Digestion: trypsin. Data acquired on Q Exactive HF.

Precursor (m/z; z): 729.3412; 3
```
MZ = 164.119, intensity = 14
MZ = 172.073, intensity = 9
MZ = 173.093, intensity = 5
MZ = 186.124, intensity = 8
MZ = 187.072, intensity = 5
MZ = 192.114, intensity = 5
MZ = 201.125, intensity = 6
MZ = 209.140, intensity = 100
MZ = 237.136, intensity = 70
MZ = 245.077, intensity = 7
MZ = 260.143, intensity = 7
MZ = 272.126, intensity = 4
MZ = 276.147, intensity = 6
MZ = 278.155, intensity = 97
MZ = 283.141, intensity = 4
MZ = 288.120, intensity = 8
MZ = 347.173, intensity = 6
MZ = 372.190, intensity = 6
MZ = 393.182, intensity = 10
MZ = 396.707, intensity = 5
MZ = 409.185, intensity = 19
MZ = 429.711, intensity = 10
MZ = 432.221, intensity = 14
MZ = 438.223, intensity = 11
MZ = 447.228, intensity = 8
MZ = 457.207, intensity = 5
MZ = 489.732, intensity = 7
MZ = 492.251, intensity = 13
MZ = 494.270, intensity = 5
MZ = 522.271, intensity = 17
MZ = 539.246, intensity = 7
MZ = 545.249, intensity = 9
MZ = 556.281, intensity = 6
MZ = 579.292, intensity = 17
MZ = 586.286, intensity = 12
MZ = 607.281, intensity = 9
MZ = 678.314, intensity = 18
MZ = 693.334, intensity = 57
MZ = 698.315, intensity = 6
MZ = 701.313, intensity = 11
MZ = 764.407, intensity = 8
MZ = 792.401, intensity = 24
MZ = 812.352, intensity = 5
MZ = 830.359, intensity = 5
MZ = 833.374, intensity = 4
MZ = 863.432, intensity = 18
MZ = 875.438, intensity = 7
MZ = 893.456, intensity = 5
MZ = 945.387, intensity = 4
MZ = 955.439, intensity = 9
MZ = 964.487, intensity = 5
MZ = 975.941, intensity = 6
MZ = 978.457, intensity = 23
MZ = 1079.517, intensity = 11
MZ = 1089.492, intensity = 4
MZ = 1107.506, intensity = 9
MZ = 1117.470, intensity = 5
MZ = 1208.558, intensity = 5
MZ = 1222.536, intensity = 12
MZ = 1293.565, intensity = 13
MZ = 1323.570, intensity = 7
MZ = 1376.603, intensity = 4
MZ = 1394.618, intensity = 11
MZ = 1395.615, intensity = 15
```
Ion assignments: 278.155 = y2 +MK, 393.182 = y3 +D, 492.251 = y4 +V, 607.281 = y5 +D, 678.314 = y6 +A, 863.432 = y8 +GK, 432.221 = y8++, 978.457 = y9 +N(+0.98), 489.732 = y9++, 1107.506 = y10 +E, 1222.536 = y11 +D, 1293.565 = y12 +A, 1394.618 = y13 +T, 237.136 = b2 +HV, 409.185 = b4 +GD, 522.271 = b5 +L, 579.292 = b6 +G, 693.334 = b7 +N, 347.173 = b7++, 792.401 = b8 +V, 396.707 = b8++, 893.456 = b9 +T, 447.228 = b9++, 964.487 = b10 +A, 1079.517 = b11 +D, 1208.558 = b12 +E, 260.143 = y2-H2O, 1089.492 = y10-H2O, 545.249 = y10-H2O++, 1376.603 = y13-H2O, 276.147 = b3-H2O, 875.438 = b9-H2O, 438.223 = b9-H2O++, 209.140 = a2, 764.407 = a8, 172.073 = int(GN), 173.093 = int(TA), 186.124 = int(GK), 187.072 = int(AD), 201.125 = int(VT), 245.077 = int(DE), 272.126 = int(VGD), 288.120 = int(TAD), 372.190 = int(GNVT), 1395.615 = y13 M+1
Best candidate: HVGDLGNVTADEN(+0.98)GKADVDMK
Estimated probability: 0.99
Other candidates: none found
PTMs: deamidation on N13 | Calculated mass: 2184.9957 Da | Precursor error: +2.8 ppm | Intensity explained: 85% | Neutral mass: 2185.002 Da